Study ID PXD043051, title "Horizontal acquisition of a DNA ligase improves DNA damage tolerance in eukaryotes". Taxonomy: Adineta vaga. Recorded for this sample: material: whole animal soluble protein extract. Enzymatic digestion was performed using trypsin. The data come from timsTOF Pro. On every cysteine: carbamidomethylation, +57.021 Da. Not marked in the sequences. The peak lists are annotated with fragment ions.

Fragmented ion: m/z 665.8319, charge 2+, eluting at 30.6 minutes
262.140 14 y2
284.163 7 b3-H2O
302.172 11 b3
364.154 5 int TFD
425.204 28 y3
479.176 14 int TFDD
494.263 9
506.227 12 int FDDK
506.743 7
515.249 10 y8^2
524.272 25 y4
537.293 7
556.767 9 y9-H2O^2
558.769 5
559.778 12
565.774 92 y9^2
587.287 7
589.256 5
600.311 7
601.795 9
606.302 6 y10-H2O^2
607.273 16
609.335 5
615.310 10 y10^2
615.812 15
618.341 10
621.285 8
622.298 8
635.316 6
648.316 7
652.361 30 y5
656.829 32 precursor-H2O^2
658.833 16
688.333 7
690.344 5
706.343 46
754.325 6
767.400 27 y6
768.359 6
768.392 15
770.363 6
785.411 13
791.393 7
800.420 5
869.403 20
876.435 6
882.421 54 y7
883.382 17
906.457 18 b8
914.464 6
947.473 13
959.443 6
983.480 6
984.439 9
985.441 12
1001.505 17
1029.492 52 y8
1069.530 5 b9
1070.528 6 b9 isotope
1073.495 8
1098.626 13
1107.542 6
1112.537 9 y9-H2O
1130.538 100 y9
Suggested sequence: TVTFDDKVYDK
Match probability: 99%
Modifications: none
Formula: C60H91N13O21
Intensity explained: 58%
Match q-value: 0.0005
Residues the ladder does not order: D10-K11